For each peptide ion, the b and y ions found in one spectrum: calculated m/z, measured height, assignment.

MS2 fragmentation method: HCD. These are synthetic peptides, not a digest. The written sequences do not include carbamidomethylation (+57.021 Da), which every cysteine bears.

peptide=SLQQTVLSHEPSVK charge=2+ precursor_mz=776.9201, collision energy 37
{1224.658, 90}[y11] {1096.600, 260}[y10] {995.552, 230}[y9] {896.484, 350}[y8]
{783.400, 360}[y7] {696.367, 170}[y6] {559.309, 140}[y5] {457.241, 70}[b4]
{430.266, 999}[y4] {333.213, 90}[y3] {329.182, 210}[b3] {246.181, 120}[y2]
{201.123, 390}[b2] {147.113, 260}[y1]

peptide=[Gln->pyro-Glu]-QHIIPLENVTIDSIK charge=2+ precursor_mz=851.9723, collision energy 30
{1454.846, 10}[y13] {1341.762, 70}[y12] {1228.678, 909}[y11] {1131.626, 30}[y10]
{1018.542, 40}[y9] {889.499, 30}[y8] {775.456, 20}[y7] {676.388, 50}[y6]
{671.385, 30}[y12^2] {614.843, 50}[y11^2] {575.340, 20}[y5] {475.266, 250}[b4]
{462.256, 20}[y4] {362.182, 999}[b3] {347.229, 20}[y3] {249.098, 450}[b2]
{147.113, 10}[y1]

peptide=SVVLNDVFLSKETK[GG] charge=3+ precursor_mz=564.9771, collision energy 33
{1294.664, 130}[y10] {1180.621, 180}[y9] {1065.594, 170}[y8] {966.525, 999}[y7]
{819.457, 569}[y6] {753.912, 30}[y12^2] {706.373, 869}[y5] {704.378, 60}[y11^2]
{647.836, 70}[y10^2] {628.330, 70}[b6] {619.341, 240}[y4] {590.814, 70}[y9^2]
{513.303, 110}[b5] {491.246, 70}[y3] {399.260, 40}[b4] {362.203, 230}[y2]
{286.176, 360}[b3] {261.156, 260}[y1] {187.108, 919}[b2]

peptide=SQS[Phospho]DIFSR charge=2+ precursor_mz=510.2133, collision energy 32
{804.329, 330}[y6] {637.330, 719}[y5] {522.303, 539}[y4] {498.123, 60}[b4]
{466.697, 40}[y7^2] {409.219, 999}[y3] {262.151, 400}[y2] {261.655, 10}[y4^2]
{216.098, 519}[b2] {175.119, 140}[y1]

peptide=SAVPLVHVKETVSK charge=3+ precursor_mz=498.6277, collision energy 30
{1026.594, 40}[y9] {927.526, 110}[y8] {803.477, 10}[b8] {790.467, 50}[y7]
{691.398, 70}[y6] {668.403, 130}[y12^2] {618.869, 999}[y11^2] {570.343, 80}[y10^2]
{563.304, 20}[y5] {513.801, 130}[y9^2] {464.267, 70}[y8^2] {434.261, 20}[y4]
{258.145, 70}[b3] {234.145, 70}[y2] {159.076, 230}[b2] {147.113, 60}[y1]

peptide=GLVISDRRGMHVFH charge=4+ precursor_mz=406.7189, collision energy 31
{677.844, 30}[y11^2] {621.301, 60}[y10^2] {522.949, 10}[y13^3] {520.272, 110}[y8^2]
{485.254, 999}[y12^3] {452.231, 420}[y11^3] {414.537, 60}[y10^3] {402.214, 20}[y3]
{347.184, 140}[y8^3] {303.145, 140}[y2] {270.181, 10}[b3] {171.113, 110}[b2]
{156.077, 839}[y1]

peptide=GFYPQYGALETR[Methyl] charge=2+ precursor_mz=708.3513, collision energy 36
{1211.605, 40}[y10] {1048.542, 909}[y9] {951.489, 330}[y8] {823.431, 999}[y7]
{660.367, 599}[y6] {603.346, 110}[y5] {532.309, 140}[y4] {524.775, 180}[y9^2]
{419.225, 100}[y3] {368.160, 10}[b3] {290.182, 360}[y2] {205.097, 130}[b2]
{189.135, 140}[y1]

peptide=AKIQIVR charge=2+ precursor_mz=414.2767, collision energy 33
{756.509, 30}[y6] {628.414, 999}[y5] {515.330, 569}[y4] {387.271, 140}[y3]
{378.758, 110}[y6^2] {313.223, 70}[b3] {274.187, 50}[y2] {200.139, 230}[b2]
{175.119, 290}[y1]

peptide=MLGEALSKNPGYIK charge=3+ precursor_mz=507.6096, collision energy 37
{1090.625, 110}[y10] {1019.588, 210}[y9] {906.504, 669}[y8] {819.472, 200}[y7]
{695.390, 110}[y13^2] {691.377, 400}[y6] {638.848, 270}[y12^2] {610.338, 20}[y11^2]
{577.334, 999}[y5] {545.816, 160}[y10^2] {510.298, 90}[y9^2] {480.282, 90}[y4]
{453.756, 90}[y8^2] {423.260, 90}[y3] {410.240, 10}[y7^2] {302.153, 40}[b3]
{289.171, 20}[y5^2] {260.197, 260}[y2] {245.132, 160}[b2] {147.113, 420}[y1]

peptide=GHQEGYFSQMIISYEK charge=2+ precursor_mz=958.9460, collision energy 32
{1594.746, 130}[y13] {1465.703, 160}[y12] {1391.641, 110}[b12] {1278.557, 120}[b11]
{1245.618, 170}[y10] {1165.473, 120}[b10] {1098.550, 200}[y9] {883.459, 110}[y7]
{819.342, 110}[b7] {752.419, 110}[y6] {639.335, 350}[y5] {526.251, 460}[y4]
{509.210, 110}[b5] {452.189, 100}[b4] {439.219, 190}[y3] {323.146, 480}[b3]
{276.155, 100}[y2] {195.088, 999}[b2] {147.113, 170}[y1]

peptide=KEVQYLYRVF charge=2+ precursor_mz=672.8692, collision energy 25
{1216.636, 666}[y9] {1087.594, 999}[y8] {988.525, 666}[y7] {860.466, 833}[y6]
{761.419, 166}[b6] {697.403, 500}[y5] {590.330, 999}[b9^2] {584.319, 500}[y4]
{540.795, 666}[b8^2] {421.256, 166}[y3] {357.213, 333}[b3]

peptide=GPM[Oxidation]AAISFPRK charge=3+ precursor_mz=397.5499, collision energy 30
{889.525, 30}[y8] {818.488, 100}[y7] {747.451, 160}[y6] {644.307, 20}[b7]
{634.367, 819}[y5] {557.275, 80}[b6] {547.335, 270}[y4] {518.784, 60}[y9^2]
{445.266, 80}[y8^2] {444.191, 310}[b5] {409.748, 40}[y7^2] {400.267, 999}[y3]
{374.229, 60}[y6^2] {373.154, 130}[b4] {317.687, 60}[y5^2] {303.214, 30}[y2]
{302.117, 60}[b3] {274.171, 60}[y4^2] {200.637, 100}[y3^2] {155.081, 100}[b2]
{147.113, 20}[y1]